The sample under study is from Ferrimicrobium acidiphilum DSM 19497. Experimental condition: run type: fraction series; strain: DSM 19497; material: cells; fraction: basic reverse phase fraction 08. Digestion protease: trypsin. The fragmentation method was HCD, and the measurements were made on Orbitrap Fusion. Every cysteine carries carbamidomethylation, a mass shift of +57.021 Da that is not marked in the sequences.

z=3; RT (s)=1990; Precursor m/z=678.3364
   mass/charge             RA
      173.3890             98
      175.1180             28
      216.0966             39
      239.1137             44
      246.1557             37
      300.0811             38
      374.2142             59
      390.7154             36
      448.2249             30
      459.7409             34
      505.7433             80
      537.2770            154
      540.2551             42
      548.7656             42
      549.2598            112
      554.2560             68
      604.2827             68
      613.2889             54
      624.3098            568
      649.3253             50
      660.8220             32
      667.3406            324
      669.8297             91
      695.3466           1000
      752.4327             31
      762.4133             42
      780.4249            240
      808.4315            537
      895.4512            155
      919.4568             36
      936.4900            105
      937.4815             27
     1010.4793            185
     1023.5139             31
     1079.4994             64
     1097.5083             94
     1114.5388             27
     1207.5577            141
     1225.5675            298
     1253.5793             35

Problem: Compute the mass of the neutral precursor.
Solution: 2031.987 Da; that is (m/z − 1.00728) times 3.

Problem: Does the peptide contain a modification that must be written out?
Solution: Nope.

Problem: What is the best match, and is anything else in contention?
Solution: THSLDLLDDSQLASYQAR
Assignment confidence: 0.98

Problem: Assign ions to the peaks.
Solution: 175.12 y1 | 216.10 internal SQ | 239.11 b2 | 246.16 y2 | 374.21 y3 | 390.72 b7++ | 448.22 b8++ | 459.74 y8-H2O++ | 505.74 b9++ | 537.28 y4 | 540.26 b10-H2O++ | 549.26 b10++ | 554.26 b5 | 604.28 b11-H2O++ | 613.29 b11++ | 624.31 y5 | 649.33 b6-H2O | 660.82 b12-H2O++ | 667.34 b6 | 669.83 b12++ | 695.35 y6 | 752.43 a7 | 762.41 b7-H2O | 780.42 b7 | 808.43 y7 | 895.45 b8 | 919.46 y8-NH3 | 936.49 y8 | 1010.48 b9 | 1023.51 y9 | 1079.50 b10-H2O | 1097.51 b10 | 1207.56 b11-H2O | 1225.57 b11 | 1253.58 y11

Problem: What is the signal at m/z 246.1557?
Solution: The peak at m/z 246.1557 is the ion y2, which here means the last 2 residues (AR), charge 1+.

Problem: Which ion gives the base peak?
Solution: The ion y6 accounts for m/z 695.3466: the last 6 residues (ASYQAR), charge 1+.

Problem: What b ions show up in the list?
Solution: b2, b5, b6, b7, b8, b9, b10, b11 and b12.